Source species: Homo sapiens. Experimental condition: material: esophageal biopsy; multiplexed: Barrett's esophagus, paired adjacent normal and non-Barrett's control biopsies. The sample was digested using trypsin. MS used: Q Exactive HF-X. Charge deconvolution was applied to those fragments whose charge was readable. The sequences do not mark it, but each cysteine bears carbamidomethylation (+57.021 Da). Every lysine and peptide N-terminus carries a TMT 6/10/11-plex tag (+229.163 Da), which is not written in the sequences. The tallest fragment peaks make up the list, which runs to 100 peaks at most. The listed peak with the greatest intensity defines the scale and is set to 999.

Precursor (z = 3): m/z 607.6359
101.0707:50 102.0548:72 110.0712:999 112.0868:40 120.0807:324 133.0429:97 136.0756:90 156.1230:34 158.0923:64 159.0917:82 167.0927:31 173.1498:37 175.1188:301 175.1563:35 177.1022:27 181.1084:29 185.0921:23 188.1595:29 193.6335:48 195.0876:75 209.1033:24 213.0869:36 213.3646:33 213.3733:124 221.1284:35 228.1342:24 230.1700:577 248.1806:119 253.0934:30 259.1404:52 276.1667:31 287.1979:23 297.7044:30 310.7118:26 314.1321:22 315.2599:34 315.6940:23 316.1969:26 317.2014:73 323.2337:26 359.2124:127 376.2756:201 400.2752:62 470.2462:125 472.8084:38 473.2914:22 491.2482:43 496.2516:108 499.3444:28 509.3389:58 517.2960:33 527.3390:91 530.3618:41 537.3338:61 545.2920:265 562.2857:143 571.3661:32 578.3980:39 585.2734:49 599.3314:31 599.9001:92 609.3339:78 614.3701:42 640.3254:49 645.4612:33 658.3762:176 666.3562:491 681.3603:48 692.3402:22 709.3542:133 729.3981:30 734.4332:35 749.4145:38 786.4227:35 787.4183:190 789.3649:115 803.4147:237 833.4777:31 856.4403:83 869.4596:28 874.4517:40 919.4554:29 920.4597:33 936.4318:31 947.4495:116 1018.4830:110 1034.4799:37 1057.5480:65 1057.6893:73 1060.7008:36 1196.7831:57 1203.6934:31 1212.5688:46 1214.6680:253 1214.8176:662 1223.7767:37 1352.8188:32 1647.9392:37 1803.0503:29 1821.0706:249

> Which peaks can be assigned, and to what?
[(102.0548, "imm E"), (110.0712, "imm H"), (112.0868, "imm R-NH3"), (133.0429, "imm C(cam)"), (136.0756, "imm Y"), (158.0923, "y1-NH3"), (159.0917, "imm W"), (175.1188, "y1"), (228.1342, "internal GIG"), (230.1700, "intact tag"), (259.1404, "y2-NH3"), (276.1667, "y2"), (359.2124, "b1"), (496.2516, "y4"), (517.2960, "a2"), (545.2920, "b2"), (609.3339, "y5"), (658.3762, "b3"), (666.3562, "y6"), (787.4183, "b4"), (803.4147, "y7"), (856.4403, "y8-H2O"), (874.4517, "y8"), (919.4554, "a5"), (920.4597, "a5 iso1"), (947.4495, "b5"), (1018.4830, "b6"), (1034.4799, "y9"), (1212.5688, "b8")]

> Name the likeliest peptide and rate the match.
EWIECAHGIGYTR
Confidence: 99%

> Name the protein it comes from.
NADH dehydrogenase [ubiquinone] iron-sulfur protein 5 (NDUFS5, O43920), residues 39 to 51.

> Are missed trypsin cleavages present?
No.

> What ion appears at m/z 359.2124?
The peak at m/z 359.2124 is b1: the first residue (E), charge 1+.